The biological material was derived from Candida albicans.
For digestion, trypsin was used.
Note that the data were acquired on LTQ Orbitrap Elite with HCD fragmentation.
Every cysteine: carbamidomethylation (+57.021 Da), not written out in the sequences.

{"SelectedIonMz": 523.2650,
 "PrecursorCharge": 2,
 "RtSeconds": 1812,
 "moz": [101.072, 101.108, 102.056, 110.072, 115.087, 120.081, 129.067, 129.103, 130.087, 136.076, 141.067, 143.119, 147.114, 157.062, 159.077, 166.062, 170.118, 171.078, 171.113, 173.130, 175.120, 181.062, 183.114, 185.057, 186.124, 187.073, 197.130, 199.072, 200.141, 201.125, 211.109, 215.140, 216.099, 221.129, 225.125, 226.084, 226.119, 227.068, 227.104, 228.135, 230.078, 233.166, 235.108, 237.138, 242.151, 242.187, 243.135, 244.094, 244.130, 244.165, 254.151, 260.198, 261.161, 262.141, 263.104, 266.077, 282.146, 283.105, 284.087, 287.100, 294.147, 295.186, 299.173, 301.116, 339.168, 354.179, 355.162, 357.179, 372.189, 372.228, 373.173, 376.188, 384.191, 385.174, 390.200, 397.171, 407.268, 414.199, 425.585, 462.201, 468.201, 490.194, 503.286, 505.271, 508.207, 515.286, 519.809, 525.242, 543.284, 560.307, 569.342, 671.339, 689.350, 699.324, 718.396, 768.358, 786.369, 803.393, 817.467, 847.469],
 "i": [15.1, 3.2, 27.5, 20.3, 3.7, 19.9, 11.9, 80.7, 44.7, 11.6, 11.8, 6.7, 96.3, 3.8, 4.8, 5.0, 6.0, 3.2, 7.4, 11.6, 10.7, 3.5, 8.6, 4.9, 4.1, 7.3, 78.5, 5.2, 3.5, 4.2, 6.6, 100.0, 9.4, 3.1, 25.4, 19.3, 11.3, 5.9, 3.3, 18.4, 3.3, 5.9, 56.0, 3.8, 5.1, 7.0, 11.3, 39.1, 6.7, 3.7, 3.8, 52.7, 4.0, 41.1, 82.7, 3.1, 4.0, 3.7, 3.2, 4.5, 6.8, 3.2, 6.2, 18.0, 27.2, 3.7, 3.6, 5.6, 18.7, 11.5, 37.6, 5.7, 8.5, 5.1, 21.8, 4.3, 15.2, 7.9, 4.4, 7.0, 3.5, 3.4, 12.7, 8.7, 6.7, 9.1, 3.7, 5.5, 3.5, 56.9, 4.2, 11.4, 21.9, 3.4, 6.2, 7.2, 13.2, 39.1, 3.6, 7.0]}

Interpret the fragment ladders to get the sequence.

The 2+ precursor ion, m/z 523.2650, has neutral mass 1044.515 Da.

Stepping through the y ions from the C-terminus, beginning from water plus a proton (19.018):
y1 147.114: +128.096 = K
y2 262.141: +115.027 = D
y3 390.200: +128.059 = Q
y4 503.286: +113.086 = L/I
y5 560.307: +57.021 = G
y6 689.350: +129.043 = E
y7 803.393: +114.043 = N
Last y -> MH+ (whole peptide): 242.13 = perhaps E + L/I, or K + N (order unknown)

With a proton (1.007) as the starting point, the b ladder from the N-terminus reads:
b2 243.135: +242.128 = perhaps E + L/I, or K + N (order unknown)
b3 357.179: +114.044 = N

Result: [242.128 Da]NEGLQDK, incomplete where a mass is shown. I and L are not distinguished.

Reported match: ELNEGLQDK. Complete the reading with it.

- EL: calculated 242.127, observed 242.128
Whole peptide: calculated 1044.509 Da, measured 1044.515.

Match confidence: 0.99
Matched peaks: y1+ at 147.114; y2+ at 262.141; y3+ at 390.200; y4+ at 503.286; y5+ at 560.307; y6+ at 689.350; y7+ at 803.393; b2+ at 243.135; b3+ at 357.179; y1-H2O+ at 129.103; y1-NH3+ at 130.087; y2-H2O+ at 244.130; y3-H2O+ at 372.189; y3-NH3+ at 373.173; y5-NH3+ at 543.284; y6-H2O+ at 671.339; y7-NH3+ at 786.369; b2-H2O+ at 225.125; b3-H2O+ at 339.168; a1+ at 102.056; a2+ at 215.140; GL-CO internal at 143.119; EG-CO internal at 159.077; GL internal at 171.113; EG internal at 187.073; LN-CO internal at 200.141; NE-CO internal at 216.099; NE-H2O internal at 226.084; LN internal at 228.135; LQ internal at 242.151; NE internal at 244.094; NEG-H2O internal at 283.105; GLQ internal at 299.173; NEG internal at 301.116; LNEG internal at 414.199; imm(Q) at 101.072; imm(K) at 101.108